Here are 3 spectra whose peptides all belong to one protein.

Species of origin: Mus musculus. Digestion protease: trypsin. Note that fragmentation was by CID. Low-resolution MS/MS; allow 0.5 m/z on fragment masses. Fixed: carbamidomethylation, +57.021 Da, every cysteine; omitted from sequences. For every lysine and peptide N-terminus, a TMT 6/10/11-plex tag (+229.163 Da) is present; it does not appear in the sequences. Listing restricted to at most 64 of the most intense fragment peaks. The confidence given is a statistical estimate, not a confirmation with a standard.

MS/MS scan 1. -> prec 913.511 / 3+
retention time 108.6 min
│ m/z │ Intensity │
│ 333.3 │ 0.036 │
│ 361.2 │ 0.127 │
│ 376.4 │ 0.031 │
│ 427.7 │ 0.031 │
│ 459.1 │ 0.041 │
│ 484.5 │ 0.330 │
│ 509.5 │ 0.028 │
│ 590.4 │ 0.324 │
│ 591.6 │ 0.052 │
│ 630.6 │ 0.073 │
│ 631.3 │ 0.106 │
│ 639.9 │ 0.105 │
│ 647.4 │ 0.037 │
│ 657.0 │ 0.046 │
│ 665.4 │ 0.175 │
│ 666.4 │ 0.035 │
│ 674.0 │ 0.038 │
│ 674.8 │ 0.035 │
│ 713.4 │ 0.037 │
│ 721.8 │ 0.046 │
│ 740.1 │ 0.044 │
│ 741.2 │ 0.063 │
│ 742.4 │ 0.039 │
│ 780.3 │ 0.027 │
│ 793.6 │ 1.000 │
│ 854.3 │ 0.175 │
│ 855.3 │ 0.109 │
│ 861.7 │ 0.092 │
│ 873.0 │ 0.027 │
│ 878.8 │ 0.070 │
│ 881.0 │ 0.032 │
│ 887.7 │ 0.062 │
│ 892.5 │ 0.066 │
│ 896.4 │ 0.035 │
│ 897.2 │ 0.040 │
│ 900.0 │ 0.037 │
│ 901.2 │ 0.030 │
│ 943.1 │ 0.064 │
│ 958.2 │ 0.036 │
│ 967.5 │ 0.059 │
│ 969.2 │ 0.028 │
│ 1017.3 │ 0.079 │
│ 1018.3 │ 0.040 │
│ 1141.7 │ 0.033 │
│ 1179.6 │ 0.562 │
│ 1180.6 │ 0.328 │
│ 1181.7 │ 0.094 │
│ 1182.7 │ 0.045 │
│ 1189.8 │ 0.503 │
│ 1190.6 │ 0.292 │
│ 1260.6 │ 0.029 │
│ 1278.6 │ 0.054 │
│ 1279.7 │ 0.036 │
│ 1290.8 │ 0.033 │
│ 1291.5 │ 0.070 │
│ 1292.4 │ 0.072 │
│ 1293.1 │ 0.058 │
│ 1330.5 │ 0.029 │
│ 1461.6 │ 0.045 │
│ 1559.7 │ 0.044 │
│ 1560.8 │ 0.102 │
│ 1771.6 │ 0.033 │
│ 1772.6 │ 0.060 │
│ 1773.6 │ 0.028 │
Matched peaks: b1 361.2 | y4^2 484.5 | y6^2 590.4 | b8^2 630.6 | y7^2 639.9 | b9-H2O^2 665.4 | b10-H2O^2 721.8 | y9^2 740.1 | b4 741.2 | b11^2 780.3 | y16^3 793.6 | b5 854.3 | b5+i 855.3 | y11^2 861.7 | y3 896.4 | y12^2 943.1 | y4 967.5 | b6 1017.3 | b6+i 1018.3 | y6 1179.6 | y6+i 1180.6 | y16^2 1189.8 | y7 1278.6 | y7+i 1279.7 | b9-NH3 1330.5 | b11 1559.7 | b13 1771.6
Assignment: MPPWIYNESLVPDAYKK
ID confidence: 99%
Also possible: n/a

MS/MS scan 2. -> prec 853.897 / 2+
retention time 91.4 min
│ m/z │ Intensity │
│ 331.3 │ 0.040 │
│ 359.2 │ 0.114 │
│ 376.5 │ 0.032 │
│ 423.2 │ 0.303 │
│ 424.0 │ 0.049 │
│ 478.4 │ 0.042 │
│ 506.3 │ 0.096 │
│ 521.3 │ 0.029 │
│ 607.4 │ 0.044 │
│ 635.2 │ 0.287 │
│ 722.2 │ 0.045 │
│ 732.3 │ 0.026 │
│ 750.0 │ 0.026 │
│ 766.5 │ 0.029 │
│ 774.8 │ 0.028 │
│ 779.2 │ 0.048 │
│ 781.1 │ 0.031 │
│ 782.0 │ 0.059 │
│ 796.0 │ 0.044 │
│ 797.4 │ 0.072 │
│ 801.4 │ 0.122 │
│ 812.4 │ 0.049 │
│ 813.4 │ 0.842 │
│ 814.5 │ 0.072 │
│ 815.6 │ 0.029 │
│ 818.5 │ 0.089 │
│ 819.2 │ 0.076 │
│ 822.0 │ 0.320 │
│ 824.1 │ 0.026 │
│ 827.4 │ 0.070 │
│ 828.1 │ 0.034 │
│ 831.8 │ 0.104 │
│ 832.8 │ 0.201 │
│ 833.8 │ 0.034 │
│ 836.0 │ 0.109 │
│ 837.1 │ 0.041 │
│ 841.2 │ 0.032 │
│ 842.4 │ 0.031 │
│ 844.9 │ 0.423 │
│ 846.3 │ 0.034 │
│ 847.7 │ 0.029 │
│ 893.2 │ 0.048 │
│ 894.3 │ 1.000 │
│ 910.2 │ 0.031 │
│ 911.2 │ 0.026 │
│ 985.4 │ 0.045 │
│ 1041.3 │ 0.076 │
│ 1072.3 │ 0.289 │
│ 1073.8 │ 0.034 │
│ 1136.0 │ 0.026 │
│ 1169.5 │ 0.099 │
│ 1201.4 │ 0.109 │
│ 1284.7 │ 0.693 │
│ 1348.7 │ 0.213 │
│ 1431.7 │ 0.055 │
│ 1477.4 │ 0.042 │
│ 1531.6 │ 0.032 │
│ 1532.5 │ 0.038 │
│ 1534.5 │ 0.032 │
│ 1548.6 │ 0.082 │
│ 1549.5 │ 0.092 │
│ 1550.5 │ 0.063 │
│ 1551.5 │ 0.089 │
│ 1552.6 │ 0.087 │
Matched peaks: a1 331.3 | b1 359.2 | y3 423.2 | y3+i 424.0 | a2 478.4 | b2 506.3 | y4-NH3 521.3 | a3 607.4 | b3 635.2 | b4 722.2 | b5 779.2 | y6 813.4 | y6+i 814.5 | precursor-H2O^2 844.9 | b6 894.3 | y8 985.4 | b7 1041.3 | y9 1072.3 | b8 1169.5 | y10 1201.4 | b9 1284.7 | y11 1348.7 | b10 1431.7 | b11 1532.5
Assignment: EFESGDFQDFTR
ID confidence: 99%
Also possible: n/a

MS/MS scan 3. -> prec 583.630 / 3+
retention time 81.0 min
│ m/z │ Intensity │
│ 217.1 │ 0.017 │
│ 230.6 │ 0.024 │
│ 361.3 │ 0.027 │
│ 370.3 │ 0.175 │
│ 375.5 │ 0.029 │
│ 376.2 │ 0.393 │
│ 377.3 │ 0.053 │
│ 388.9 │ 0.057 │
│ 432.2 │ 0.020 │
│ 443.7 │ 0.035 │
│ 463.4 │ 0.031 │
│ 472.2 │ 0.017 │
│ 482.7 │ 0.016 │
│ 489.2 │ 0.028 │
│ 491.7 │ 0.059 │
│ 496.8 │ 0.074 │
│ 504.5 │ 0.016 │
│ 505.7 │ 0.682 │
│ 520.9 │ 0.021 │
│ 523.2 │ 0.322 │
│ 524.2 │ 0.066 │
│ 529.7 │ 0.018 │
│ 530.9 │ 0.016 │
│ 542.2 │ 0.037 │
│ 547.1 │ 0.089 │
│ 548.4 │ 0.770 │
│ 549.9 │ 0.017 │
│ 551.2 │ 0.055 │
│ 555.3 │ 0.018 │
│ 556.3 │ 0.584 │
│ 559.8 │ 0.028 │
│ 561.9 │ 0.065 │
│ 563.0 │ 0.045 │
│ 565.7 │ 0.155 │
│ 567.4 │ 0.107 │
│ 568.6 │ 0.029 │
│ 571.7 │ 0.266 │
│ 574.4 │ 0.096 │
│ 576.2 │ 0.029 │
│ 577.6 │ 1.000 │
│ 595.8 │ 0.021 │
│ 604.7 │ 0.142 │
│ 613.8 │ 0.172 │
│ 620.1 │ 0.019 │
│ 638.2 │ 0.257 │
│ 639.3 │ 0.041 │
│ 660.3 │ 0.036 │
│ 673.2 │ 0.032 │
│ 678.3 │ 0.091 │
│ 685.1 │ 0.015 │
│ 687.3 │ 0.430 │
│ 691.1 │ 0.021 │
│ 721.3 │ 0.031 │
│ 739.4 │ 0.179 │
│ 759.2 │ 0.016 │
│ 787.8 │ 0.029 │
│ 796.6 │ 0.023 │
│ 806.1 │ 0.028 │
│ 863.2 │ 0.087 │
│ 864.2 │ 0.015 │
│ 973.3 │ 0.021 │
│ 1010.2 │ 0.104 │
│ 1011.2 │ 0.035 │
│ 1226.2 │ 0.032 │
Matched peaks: y4^2 370.3 | y1 376.2 | y1+i 377.3 | b7^2 432.2 | y5^2 443.7 | b8-H2O^2 496.8 | b8^2 505.7 | y2 523.2 | y2+i 524.2 | b9-H2O^2 547.1 | b9^2 556.3 | b4 576.2 | precursor-H2O^3 577.6 | b10-H2O^2 604.7 | b10^2 613.8 | y3 638.2 | y3+i 639.3 | b5-H2O 673.2 | b11-H2O^2 678.3 | b11^2 687.3 | b5 691.1 | y4-H2O 721.3 | y4 739.4 | b6 806.1 | b7 863.2 | b7+i 864.2 | b8 1010.2 | b8+i 1011.2 | b10 1226.2
Assignment: STGTDDGFTDFK
ID confidence: 99%
Also possible: n/a

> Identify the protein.
Synergin gamma (Synrg, Q5SV85).

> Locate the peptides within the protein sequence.
MPPWIYNESLVPDAYKK (287-303), STGTDDGFTDFK (559-570), EFESGDFQDFTR (971-982).

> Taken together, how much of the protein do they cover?
41 of 1306 residues; coverage 3%.